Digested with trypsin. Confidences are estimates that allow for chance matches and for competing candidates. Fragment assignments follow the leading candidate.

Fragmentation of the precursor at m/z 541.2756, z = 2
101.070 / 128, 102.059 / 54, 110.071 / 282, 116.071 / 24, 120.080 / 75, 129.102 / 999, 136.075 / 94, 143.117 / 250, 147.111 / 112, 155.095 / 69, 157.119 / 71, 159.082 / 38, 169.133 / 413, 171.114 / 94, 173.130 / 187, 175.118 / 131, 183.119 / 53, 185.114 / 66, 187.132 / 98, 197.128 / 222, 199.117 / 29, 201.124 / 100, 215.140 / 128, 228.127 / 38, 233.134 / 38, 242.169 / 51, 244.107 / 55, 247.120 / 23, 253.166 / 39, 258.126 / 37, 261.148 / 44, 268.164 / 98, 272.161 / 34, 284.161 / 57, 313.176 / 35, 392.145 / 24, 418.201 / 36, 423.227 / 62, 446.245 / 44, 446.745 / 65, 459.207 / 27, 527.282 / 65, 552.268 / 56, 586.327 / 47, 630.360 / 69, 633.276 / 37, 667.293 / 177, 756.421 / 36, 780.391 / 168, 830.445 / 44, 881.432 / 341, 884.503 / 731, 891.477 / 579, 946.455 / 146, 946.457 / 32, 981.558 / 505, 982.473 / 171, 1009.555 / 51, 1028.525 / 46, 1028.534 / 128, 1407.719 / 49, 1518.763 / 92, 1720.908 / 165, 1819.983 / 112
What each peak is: 147.111 [y1]; 423.227 [y3]; 552.268 [y4]; 667.293 [y5]; 780.391 [y6]; 881.432 [y7]; 982.473 [y8]; 201.124 [b2]; 129.102 [y1-H2O]; 284.161 [b3-H2O]; 173.130 [a2]; 120.080 [F immonium]
Top hit: VTTLDEFEK
Conf.: 0.99
Theoretical neutral mass: 1080.5339 Da; Cleavages seen: 7 of 8; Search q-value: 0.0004; Order not shown by the fragments: F7-E8